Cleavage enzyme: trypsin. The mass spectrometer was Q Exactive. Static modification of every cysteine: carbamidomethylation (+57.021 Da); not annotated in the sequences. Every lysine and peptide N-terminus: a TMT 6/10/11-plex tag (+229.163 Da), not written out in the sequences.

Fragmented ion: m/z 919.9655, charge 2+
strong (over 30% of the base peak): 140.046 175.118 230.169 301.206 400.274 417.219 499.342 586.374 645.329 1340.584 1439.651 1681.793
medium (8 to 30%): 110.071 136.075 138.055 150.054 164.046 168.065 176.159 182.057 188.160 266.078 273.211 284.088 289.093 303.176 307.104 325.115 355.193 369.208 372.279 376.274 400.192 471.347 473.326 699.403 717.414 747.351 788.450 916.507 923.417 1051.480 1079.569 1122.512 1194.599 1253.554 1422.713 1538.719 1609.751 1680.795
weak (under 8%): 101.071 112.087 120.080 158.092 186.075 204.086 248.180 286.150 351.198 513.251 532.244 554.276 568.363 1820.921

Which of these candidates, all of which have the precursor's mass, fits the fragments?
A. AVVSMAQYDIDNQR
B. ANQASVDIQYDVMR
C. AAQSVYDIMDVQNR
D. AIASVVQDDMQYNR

AVVSMAQYDIDNQR (A).

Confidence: 99%
Labelled peaks:
- y3+, 417.219
- intact tag, 230.169
- b2+, 400.274
- b1+, 301.206
- y5+, 645.329
- b3+, 499.342
- y1+, 175.118
- y11+, 1340.584
- b4+, 586.374
- y12+, 1439.651
- b5+, 717.414
- a1+, 273.211
- b9+, 1194.599
- b6+, 788.450
- a2+, 372.279
- b7+, 916.507
- y9+, 1122.512
- y13+, 1538.719
- y3-NH3+, 400.192
- immonium Y, 136.075
- y10+, 1253.554
- b5-H2O+, 699.403
- b11+, 1422.713
- a3+, 471.347
- y2+, 303.176
- y7+, 923.417
- y8+, 1051.480
- b8+, 1079.569
- y4+, 532.244
- b4-H2O+, 568.363
- immonium R-NH3, 112.087
- y2-NH3+, 286.150
- y1-NH3+, 158.092
- immonium Q, 101.071